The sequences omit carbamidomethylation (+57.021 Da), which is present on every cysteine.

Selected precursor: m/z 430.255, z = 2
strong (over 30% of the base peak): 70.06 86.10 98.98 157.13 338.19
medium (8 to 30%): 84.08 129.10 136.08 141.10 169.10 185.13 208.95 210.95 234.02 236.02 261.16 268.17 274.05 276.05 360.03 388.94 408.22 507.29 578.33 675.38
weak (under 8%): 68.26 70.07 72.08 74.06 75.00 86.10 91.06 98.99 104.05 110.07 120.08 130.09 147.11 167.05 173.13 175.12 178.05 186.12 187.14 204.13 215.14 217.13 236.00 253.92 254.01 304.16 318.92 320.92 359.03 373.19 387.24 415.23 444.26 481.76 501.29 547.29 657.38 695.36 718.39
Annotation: [(338.19, "y7^2"), (157.13, "a2"), (70.06, "immonium P"), (86.10, "immonium L/I"), (675.38, "y7"), (169.10, "PA internal"), (578.33, "y6"), (408.22, "y4"), (507.29, "y5"), (141.10, "PA-CO internal"), (185.13, "b2"), (129.10, "y1-H2O"), (261.16, "y3"), (268.17, "PAV internal"), (84.08, "immonium K-NH3"), (120.08, "immonium F"), (147.11, "y1"), (72.08, "immonium V"), (415.23, "PAVF internal"), (130.09, "y1-NH3"), (204.13, "y2"), (186.12, "y2-H2O")]
Interpretation: ALPAVFGGK (very high)
Mods: none
Elemental formula: C41H66N10O10
Calculated monoisotopic mass: 858.4963 Da
Cleavages seen: 7 of 8
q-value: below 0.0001
Observed mass: 858.495 Da

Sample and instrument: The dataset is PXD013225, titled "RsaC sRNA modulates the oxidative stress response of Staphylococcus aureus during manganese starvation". Species of origin: Staphylococcus aureus. Recorded for this sample: material: cytoplasmic proteins; method: label-free nanoLC-MS/MS. Peptides were generated by digestion with trypsin.